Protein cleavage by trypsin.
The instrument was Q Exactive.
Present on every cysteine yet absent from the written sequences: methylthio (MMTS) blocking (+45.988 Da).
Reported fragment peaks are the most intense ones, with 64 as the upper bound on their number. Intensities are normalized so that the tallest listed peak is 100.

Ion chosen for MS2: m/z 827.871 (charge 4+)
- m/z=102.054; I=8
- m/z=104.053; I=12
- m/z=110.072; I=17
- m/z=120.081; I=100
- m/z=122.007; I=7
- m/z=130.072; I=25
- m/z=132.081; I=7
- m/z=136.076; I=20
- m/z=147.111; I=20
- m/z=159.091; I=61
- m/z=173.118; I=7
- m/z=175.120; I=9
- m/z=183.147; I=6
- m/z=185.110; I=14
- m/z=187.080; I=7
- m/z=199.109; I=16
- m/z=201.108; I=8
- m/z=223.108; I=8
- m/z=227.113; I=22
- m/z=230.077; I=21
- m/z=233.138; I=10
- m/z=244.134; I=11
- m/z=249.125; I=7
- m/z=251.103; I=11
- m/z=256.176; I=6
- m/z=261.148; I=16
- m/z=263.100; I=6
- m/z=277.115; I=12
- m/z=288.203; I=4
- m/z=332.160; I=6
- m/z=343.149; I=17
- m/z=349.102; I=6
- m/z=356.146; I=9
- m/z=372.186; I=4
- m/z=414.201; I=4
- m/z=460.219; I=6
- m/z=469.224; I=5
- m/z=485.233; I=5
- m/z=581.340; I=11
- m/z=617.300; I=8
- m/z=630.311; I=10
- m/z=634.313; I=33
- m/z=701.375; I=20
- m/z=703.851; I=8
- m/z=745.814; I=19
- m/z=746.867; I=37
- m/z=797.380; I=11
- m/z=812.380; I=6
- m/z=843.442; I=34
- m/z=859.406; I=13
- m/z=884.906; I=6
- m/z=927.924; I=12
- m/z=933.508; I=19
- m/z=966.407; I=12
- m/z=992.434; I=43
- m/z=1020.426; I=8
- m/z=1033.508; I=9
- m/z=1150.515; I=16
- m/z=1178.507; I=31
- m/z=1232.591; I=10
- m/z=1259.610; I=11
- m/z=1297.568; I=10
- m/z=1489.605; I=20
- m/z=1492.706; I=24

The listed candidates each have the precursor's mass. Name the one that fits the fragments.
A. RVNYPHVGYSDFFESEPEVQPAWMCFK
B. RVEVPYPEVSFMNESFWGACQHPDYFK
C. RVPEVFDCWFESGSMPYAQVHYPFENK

Best fit: C

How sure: 0.99
Ion assignments:
ion	m/z
imm. E	102.054
imm. M	104.053
imm. H	110.072
b2-NH3(2+)	120.081
imm. Y	136.076
y1	147.111
imm. W	159.091
internal FE-CO	249.125
b2	256.176
internal FD	263.100
internal FE	277.115
internal PYA	332.160
y3-H2O	372.186
internal PYAQ	460.219
b5	581.340
y5-NH3	617.300
y5	634.313
y12(2+)	746.867
y6	797.380
y13(2+)	812.380
b7	843.442
y16(2+)	927.924
b8	992.434
y8	1033.508
y19-NH3(2+)	1150.515
b9	1178.507
y10	1232.591
y12	1492.706